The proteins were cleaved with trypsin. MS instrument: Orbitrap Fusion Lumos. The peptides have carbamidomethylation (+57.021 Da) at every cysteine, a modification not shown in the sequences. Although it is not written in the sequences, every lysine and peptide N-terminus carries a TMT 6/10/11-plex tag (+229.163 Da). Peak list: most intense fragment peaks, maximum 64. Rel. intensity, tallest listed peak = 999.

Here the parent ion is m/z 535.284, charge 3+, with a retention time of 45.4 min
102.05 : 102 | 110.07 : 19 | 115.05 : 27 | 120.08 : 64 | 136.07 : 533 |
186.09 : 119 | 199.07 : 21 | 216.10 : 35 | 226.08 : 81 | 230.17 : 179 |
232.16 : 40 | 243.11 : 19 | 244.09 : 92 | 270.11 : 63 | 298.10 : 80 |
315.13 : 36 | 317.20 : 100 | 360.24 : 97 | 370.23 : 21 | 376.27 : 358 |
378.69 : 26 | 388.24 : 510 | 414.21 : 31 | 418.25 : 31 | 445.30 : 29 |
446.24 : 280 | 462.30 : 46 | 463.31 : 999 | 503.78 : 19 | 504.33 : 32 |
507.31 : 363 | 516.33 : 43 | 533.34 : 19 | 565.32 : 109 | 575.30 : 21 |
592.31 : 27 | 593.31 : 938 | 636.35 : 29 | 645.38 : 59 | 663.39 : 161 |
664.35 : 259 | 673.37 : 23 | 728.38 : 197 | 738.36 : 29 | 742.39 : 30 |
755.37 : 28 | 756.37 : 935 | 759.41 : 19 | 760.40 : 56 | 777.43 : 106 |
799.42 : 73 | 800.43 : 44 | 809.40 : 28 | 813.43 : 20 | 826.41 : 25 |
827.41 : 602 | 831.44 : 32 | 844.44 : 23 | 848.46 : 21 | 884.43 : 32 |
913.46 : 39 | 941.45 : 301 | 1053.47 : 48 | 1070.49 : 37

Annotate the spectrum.
376.27	y1 +K
463.31	y2 +S
232.16	y2 2+
663.39	y4 +EA
777.43	y5 +N
848.46	y6 +A
317.20	b1 +S
446.24	b2 +E
593.31	b3 +F
756.37	b4 +Y
827.41	b5 +A
941.45	b6 +N
1070.49	b7 +E
445.30	y2-H2O
516.33	y3-H2O
645.38	y4-H2O
759.41	y5-H2O
760.40	y5-NH3
831.44	y6-NH3
575.30	b3-H2O
738.36	b4-H2O
809.40	b5-H2O
1053.47	b7-NH3
418.25	a2
565.32	a3
728.38	a4
799.42	a5
913.46	a6
186.09	AN internal
216.10	NE-CO internal
226.08	NE-H2O internal
244.09	NE internal
315.13	ANE internal
102.05	immonium E
120.08	immonium F
136.07	immonium Y
230.17	cleaved tag

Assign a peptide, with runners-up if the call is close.
SEFYANEASK, probability 99%

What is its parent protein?
Acyl-CoA thioesterase 2 (LOC101092274, A0ABI8A1C5), residues 369 to 378.

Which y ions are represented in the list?
y1, y2, y4, y5 and y6.